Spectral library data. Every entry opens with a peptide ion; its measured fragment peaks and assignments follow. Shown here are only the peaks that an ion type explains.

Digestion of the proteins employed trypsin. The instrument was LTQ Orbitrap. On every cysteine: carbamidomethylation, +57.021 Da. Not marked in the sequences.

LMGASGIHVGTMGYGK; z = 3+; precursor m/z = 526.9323
110.071,12%[H immonium]  129.102,26%[y1-18]  130.086,7%[y1-17]  136.076,16%[Y immonium]  147.113,13%[y1]  186.124,12%[y2-18]
189.069,9%[int MG]  204.135,50%[y2]  217.137,100%[a2]  245.131,14%[b2]  273.119,12%[int GASG]  302.156,7%[b3]
367.198,19%[y3]  395.203,11%[int SGIH]  424.220,22%[y4]  475.233,37%[y9^2]  523.264,27%[y10-17^2]  555.256,14%[y5]
560.285,11%[y11^2]  603.802,25%[y12^2]  639.319,10%[y13^2]  656.306,9%[y6]  658.821,12%[y14-18^2]  667.831,74%[y14^2]
695.320,7%[y7-18]  713.330,78%[y7]  733.356,26%[y15^2]  812.398,56%[y8]  949.461,72%[y9]  1119.560,8%[y11]
1188.584,8%[y12-18]  1206.586,11%[y12]
Conf.: 99%

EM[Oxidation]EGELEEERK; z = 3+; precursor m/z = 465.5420
129.102,28%[y1-18]  130.086,16%[y1-17]  147.113,18%[y1]  213.087,14%[b2-64]  259.076,46%[b2-18]  298.104,19%[int EGE-18]
303.215,20%[y2]  316.115,12%[int EGE]  336.669,18%[y5-18^2]  402.218,23%[y6^2]  432.254,31%[y3]  457.738,13%[y7-18^2]
495.253,28%[y8^2]  543.291,16%[y4-18]  544.273,15%[y4-17]  550.760,46%[y9-18^2]  561.298,81%[y4]  672.340,28%[y5-18]
690.343,100%[y5]  803.422,38%[y6]  989.486,13%[y8]
Conf.: 99%